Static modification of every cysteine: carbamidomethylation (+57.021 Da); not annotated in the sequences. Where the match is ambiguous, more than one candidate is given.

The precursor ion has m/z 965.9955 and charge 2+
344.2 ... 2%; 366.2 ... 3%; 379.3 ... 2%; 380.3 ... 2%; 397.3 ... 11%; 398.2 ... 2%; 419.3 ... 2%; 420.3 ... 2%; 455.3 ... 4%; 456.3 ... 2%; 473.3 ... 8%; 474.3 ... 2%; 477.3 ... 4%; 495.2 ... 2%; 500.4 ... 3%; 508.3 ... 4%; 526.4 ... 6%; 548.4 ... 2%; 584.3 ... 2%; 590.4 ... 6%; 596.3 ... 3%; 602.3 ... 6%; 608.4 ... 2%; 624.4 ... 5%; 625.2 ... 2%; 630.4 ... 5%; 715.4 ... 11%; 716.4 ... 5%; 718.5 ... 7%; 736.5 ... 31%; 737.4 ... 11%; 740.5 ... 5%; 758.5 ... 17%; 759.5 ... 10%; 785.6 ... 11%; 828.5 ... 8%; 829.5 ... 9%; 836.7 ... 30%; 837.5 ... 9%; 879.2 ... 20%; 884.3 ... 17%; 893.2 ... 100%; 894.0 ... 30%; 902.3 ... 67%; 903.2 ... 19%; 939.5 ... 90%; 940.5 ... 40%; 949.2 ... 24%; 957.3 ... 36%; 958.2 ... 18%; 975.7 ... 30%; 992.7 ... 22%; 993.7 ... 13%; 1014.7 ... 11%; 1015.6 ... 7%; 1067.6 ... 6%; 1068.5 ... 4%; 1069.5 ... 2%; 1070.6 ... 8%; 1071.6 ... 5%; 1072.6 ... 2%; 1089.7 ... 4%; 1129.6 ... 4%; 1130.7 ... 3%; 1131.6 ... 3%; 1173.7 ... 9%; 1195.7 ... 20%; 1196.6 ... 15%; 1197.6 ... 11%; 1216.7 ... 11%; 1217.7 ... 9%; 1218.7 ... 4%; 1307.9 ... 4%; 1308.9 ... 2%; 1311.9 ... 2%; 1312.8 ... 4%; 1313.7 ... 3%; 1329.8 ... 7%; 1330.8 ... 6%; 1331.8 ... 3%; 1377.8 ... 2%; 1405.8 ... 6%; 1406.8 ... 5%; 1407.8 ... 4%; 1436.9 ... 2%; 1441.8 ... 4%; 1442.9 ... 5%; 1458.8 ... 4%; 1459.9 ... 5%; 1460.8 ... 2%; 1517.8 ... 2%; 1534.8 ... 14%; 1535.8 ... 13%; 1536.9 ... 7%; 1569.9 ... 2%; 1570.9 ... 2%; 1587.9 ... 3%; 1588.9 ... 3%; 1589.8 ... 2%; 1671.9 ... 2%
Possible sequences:
1) SQKEEISDQKPIEHIK and a sodium ion in place of a proton (+21.982 Da), position not fixed by the fragments (good)
Annotated peaks:
893.2 b15^2+
939.5 b8
940.5 b8 iso1
957.3 precursor-H2O^2+
736.5 y6
836.7 b14^2+
975.7 y8-NH3
992.7 y8
1195.7 b10
1196.6 b10 iso1
1534.8 b13
1535.8 b13 iso1
993.7 y8 iso1
1216.7 y10
397.3 y3
737.4 y6 iso1
785.6 y13-H2O^2+
715.4 b6
1217.7 y10 iso1
473.3 b4
1329.8 y11
718.5 y6-H2O
1405.8 b12
1330.8 y11 iso1
1067.6 b9
526.4 y4
602.3 b5
1406.8 b12 iso1
716.4 b6 iso1
1459.9 y12 iso1
1442.9 y12-NH3 iso1
1441.8 y12-NH3
1458.8 y12
1312.8 y11-NH3
1129.6 y9
508.3 y4-H2O
455.3 b4-H2O
1068.5 b9 iso1
1588.9 y13 iso1
1130.7 y9 iso1
1587.9 y13
1313.7 y11-NH3 iso1
474.3 b4 iso1
380.3 y3-NH3
584.3 b5-H2O
1671.9 b14
1517.8 b13-NH3
1569.9 y13-H2O
344.2 b3
379.3 y3-H2O
398.2 y3 iso1

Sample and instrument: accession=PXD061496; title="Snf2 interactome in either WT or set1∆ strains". The sample was obtained from Saccharomyces cerevisiae. Conditions of this sample: material: Snf2-GFP affinity purification; extract: GFP nanobody pull-down, in-gel trypsin digest. The sample was digested using trypsin. Measured on Orbitrap Fusion. Fragment tolerance: 0.5 m/z.